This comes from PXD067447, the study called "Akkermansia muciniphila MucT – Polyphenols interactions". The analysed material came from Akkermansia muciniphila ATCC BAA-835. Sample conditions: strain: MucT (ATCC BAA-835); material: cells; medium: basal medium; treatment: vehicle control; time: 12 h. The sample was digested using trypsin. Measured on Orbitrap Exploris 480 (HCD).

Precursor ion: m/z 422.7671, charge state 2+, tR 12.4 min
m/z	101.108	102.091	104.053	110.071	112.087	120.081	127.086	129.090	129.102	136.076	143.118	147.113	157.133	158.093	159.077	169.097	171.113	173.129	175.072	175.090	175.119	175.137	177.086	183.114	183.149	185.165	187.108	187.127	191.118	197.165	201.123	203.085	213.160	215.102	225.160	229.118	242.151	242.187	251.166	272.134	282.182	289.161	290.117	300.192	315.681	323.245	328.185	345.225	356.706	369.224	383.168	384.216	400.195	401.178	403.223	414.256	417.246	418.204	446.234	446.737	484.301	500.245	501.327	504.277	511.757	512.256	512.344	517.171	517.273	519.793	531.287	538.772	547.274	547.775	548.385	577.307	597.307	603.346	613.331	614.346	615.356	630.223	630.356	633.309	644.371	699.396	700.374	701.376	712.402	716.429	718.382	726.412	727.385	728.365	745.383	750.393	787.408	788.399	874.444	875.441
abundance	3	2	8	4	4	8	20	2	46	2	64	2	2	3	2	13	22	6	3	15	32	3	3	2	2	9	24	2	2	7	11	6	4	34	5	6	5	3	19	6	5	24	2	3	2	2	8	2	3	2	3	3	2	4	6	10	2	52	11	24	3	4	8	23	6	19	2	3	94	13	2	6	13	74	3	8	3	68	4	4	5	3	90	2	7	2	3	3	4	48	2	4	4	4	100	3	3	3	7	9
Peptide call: KLVSLER
ID confidence: 99%
PTMs: none
Chemical formula: C37H69N11O11
Theoretical neutral mass: 843.5178 Da
Bond coverage: 5 of 6
Precursor neutral mass: 843.520 Da
Explained peaks: 603.35 -> y5; 716.43 -> y6; 175.12 -> y1; 504.28 -> y4; 414.26 -> prec-NH3++; 225.16 -> b2-NH3; 112.09 -> imm(R-NH3); 101.11 -> a1; 158.09 -> y1-NH3; 242.19 -> b2; 323.25 -> b3-H2O; 417.25 -> y3; 699.40 -> y6-NH3
Probably mixed in: VDIVENR [z=2] - 215.10 -> b2; 289.16 -> y2; 328.19 -> b3; 418.20 -> y3; 517.27 -> y4; 630.36 -> y5; 745.38 -> y6